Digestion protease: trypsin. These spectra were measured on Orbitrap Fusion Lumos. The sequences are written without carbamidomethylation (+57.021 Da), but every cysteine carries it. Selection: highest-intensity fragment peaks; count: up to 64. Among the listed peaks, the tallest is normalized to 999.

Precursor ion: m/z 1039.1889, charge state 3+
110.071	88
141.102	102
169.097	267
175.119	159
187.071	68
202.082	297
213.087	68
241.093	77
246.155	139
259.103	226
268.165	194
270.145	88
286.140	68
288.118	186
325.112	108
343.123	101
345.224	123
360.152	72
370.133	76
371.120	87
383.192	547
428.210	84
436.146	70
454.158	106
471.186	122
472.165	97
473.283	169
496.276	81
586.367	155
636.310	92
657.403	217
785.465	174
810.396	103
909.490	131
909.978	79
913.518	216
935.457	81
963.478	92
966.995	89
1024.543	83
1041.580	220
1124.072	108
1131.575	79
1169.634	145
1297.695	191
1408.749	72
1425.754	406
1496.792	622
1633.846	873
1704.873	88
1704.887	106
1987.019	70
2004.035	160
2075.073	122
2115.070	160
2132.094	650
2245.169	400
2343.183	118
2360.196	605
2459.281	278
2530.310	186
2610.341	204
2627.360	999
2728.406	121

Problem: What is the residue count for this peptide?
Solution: 30 residues in total.

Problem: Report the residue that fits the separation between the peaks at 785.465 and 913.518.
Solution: A residue mass of 128.059, that of glutamine (Q), matches the observed gap of 128.053.

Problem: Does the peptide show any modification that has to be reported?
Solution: No, nothing to report.

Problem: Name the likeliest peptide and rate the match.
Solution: SNGETPAVDIGAADLAHAQQQQQQALQVAR
How sure: 99%

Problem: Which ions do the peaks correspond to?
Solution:
y(1): 175.119
y(2): 246.155
y(3): 345.224
y(4): 473.283
y(5): 586.367
y(6): 657.403
y(7): 785.465
y(8): 913.518
y(9): 1041.580
y(10): 1169.634
y(11): 1297.695
y(12): 1425.754
y(13): 1496.792
y(14): 1633.846
y(15): 1704.887
y(16)(2+): 909.490
y(17)(2+): 966.995
y(18): 2004.035
y(19): 2075.073
y(20): 2132.094
y(21): 2245.169
y(22): 2360.196
y(23): 2459.281
y(24): 2530.310
y(25): 2627.360
y(26): 2728.406
b(2): 202.082
b(3): 259.103
y(9)-17: 1024.543
y(18)-17: 1987.019
y(20)-17: 2115.070
y(22)-17: 2343.183
y(25)-17: 2610.341
b(3)-18: 241.093
b(4)-18: 370.133
b(4)-17: 371.120
b(5)-18: 471.186
b(5)-17: 472.165
int. PA-28: 141.102
int. PA: 169.097
int. GE: 187.071
int. PAV: 268.165
int. TPA: 270.145
int. AVD: 286.140
int. GET: 288.118
int. PAVD: 383.192
int. PAVDI: 496.276
imm H: 110.071

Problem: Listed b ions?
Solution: b2 and b3.

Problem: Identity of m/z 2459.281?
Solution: The m/z 2459.281 peak is y(23), meaning the last 23 residues (VDIGAADLAHAQQQQQQALQVAR), charge 1+.